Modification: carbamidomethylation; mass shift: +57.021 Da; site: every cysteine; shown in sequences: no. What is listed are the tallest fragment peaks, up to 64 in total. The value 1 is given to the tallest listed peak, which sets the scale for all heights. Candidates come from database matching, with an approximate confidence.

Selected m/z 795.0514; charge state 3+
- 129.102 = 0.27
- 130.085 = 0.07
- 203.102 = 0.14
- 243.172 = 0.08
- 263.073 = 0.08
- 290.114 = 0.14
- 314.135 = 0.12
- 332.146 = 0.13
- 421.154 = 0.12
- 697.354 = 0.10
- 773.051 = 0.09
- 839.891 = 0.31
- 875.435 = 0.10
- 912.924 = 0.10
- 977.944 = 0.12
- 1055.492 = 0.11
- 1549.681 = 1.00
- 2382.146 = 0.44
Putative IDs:
- TTEVKFKPGEEFDEERADGAK, probability 0.90
Mods: none; Molecular formula: C103H159N27O38; Calculated monoisotopic mass: 2382.1339 Da; Precursor error: -0.7 ppm; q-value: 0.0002; From protein: Fatty acid-binding protein, muscle (LOC113493519, A0A7E5VGA5); Residues: 59-79; Organism: Trichoplusia ni; Observed mass: 2382.132 Da
Matched peaks:
1549.681  y14
129.102  y1-H2O
203.102  b2
332.146  b3
314.135  b3-H2O
912.924  y16++
697.354  b12++
130.085  y1-NH3

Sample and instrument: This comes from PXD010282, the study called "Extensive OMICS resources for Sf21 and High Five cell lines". Organisms in this study: Spodoptera frugiperda and Trichoplusia ni. Sample details: strain: High Five; material: cells; extract: tryptic peptides, high pH reversed-phase prefractionated; method: MaxQuant Andromeda peak list, HCD FTMS. The peptides come from proteins digested with trypsin. Peaks come from MaxQuant's processed lists, in which most multiply charged fragments are given as 1+.